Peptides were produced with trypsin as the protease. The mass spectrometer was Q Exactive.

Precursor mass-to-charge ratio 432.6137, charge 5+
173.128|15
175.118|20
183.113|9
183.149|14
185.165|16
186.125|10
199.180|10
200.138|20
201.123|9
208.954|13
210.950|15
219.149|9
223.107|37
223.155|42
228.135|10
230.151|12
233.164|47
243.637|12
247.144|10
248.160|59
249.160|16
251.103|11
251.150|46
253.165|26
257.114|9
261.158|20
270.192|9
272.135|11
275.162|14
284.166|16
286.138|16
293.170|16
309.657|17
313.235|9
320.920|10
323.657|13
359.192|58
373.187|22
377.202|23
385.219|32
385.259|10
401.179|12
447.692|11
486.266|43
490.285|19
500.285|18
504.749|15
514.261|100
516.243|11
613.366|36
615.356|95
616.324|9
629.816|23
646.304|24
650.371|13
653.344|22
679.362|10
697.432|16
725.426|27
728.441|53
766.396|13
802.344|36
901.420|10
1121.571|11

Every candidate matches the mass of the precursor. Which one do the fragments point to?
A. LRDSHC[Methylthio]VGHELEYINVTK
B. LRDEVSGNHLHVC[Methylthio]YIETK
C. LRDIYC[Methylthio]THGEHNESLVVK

Option B.

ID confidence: 0.99
Peak assignments:
| m/z | ion |
|---|---|
| 230.15 | y(2)-H2O |
| 248.16 | y(2) |
| 253.17 | b(2)-NH3 |
| 270.19 | b(2) |
| 359.19 | y(3)-H2O |
| 377.20 | y(3) |
| 385.22 | b(3) |
| 401.18 | internal RDE |
| 486.27 | a(4) |
| 490.29 | y(4) |
| 504.75 | b(9)^2 |
| 514.26 | b(4) |
| 516.24 | y(13)^3 |
| 629.82 | b(11)^2 |
| 653.34 | y(5) |
| 679.36 | b(12)^2 |
| 802.34 | y(6) |
| 901.42 | y(7) |
| 1121.57 | b(10) |